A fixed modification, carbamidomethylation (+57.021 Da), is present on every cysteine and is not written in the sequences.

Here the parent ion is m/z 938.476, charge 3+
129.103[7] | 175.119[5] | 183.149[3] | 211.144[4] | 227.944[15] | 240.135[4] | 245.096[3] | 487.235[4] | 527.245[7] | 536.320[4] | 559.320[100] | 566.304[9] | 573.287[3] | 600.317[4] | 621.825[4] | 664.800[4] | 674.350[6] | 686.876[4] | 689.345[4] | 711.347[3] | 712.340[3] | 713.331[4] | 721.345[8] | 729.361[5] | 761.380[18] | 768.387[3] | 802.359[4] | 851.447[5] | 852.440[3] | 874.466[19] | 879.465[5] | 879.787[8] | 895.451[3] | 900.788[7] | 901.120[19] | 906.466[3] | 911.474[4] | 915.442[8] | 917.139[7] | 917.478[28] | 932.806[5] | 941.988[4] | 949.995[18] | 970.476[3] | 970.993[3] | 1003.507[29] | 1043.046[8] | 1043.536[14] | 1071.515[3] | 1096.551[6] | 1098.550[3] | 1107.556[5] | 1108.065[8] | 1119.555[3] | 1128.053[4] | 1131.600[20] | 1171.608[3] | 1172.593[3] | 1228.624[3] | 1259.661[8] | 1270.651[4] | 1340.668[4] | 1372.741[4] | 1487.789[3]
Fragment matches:
m/z 175.119: y1
m/z 559.320: y5
m/z 674.350: y6
m/z 761.380: y7
m/z 874.466: y8
m/z 1003.507: y9
m/z 1131.600: y10
m/z 566.304: y10^2+
m/z 1259.661: y11
m/z 1372.741: y12
m/z 686.876: y12^2+
m/z 1487.789: y13
m/z 949.995: y17^2+
m/z 1043.046: y18^2+
m/z 1107.556: y19^2+
m/z 1171.608: y20^2+
m/z 1228.624: y21^2+
m/z 900.788: y23^3+
m/z 211.144: b2
m/z 600.317: b5
m/z 729.361: b6
m/z 915.442: b7
m/z 721.345: b12^2+
m/z 970.476: b16^2+
m/z 1128.053: b19^2+
m/z 621.825: y11-17^2+
m/z 1098.550: y19-18^2+
m/z 536.320: b5-64
m/z 711.347: b6-18
m/z 712.340: b6-17
m/z 851.447: b7-64
m/z 1119.555: b19-17^2+
m/z 183.149: a2
m/z 917.139: parent-64^3+
m/z 932.806: parent-17^3+
m/z 245.096: internal PM(+15.99)
m/z 487.235: internal PM(+15.99)NK
m/z 527.245: internal PSNLD
m/z 802.359: internal PM(+15.99)NKEW
m/z 901.120: y23^3+ iso1
m/z 1108.065: y19^2+ iso1
Peptide candidates:
  LPM(+15.99)NKEWPSNLDLQKELSDPSSIR | 0.99
Formula: C122H197N33O41S
Bonds covered: 17 of 23
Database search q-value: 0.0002
Residues the ladder does not order: P8-L11, P20-I23

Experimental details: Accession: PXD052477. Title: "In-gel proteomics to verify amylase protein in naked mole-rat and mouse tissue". The study covers Mus musculus and Heterocephalus glaber. Sample details: extract: in-gel tryptic digest. Digestion of the proteins employed trypsin. These are HCD spectra acquired on Orbitrap Exploris 480.